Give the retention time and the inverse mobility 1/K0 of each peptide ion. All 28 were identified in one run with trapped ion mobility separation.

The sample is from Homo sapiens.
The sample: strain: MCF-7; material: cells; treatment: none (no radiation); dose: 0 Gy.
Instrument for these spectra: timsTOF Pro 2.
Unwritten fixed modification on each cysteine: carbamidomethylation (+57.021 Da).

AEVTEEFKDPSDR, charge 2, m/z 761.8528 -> 1/K0 1.014, RT 13.7 min
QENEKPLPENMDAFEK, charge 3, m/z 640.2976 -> 1/K0 0.853, RT 27.7 min
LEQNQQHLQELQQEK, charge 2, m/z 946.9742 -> 1/K0 1.137, RT 9.4 min
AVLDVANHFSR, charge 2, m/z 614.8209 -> 1/K0 0.966, RT 25.0 min
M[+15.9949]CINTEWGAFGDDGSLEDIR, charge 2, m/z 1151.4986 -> 1/K0 1.238, RT 62.4 min
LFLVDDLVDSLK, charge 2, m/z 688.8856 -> 1/K0 1.043, RT 83.0 min
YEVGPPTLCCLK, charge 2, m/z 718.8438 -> 1/K0 0.989, RT 41.5 min
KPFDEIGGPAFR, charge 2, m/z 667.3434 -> 1/K0 0.962, RT 30.1 min
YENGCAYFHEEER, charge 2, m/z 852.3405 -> 1/K0 1.085, RT 12.5 min
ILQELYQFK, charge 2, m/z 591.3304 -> 1/K0 0.930, RT 45.5 min
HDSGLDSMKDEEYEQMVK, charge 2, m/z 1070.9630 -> 1/K0 1.184, RT 27.1 min
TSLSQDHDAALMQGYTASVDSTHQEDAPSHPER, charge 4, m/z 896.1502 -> 1/K0 1.094, RT 27.3 min
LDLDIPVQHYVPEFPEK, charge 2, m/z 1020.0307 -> 1/K0 1.221, RT 66.6 min
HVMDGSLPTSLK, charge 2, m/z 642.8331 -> 1/K0 0.963, RT 23.1 min
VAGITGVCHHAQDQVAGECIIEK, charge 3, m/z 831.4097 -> 1/K0 0.997, RT 26.1 min
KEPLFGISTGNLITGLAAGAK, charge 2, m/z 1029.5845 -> 1/K0 1.205, RT 67.5 min
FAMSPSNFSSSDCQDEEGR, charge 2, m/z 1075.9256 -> 1/K0 1.178, RT 31.6 min
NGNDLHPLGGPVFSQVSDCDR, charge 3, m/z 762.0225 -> 1/K0 0.908, RT 48.3 min
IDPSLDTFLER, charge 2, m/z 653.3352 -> 1/K0 0.966, RT 56.0 min
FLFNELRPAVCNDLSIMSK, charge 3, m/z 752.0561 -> 1/K0 0.913, RT 69.8 min
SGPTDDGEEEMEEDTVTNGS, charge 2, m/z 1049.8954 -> 1/K0 1.133, RT 29.0 min
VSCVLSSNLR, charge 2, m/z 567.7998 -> 1/K0 0.917, RT 19.6 min
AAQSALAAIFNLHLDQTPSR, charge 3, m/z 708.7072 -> 1/K0 0.956, RT 70.5 min
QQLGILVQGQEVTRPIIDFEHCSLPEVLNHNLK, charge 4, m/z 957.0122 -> 1/K0 1.166, RT 76.0 min
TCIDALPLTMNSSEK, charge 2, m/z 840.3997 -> 1/K0 1.077, RT 45.6 min
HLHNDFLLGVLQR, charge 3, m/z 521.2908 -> 1/K0 0.835, RT 45.3 min
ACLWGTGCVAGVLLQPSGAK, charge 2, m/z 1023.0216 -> 1/K0 1.229, RT 66.3 min
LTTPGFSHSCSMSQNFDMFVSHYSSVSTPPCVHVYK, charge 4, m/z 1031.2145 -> 1/K0 1.138, RT 60.5 min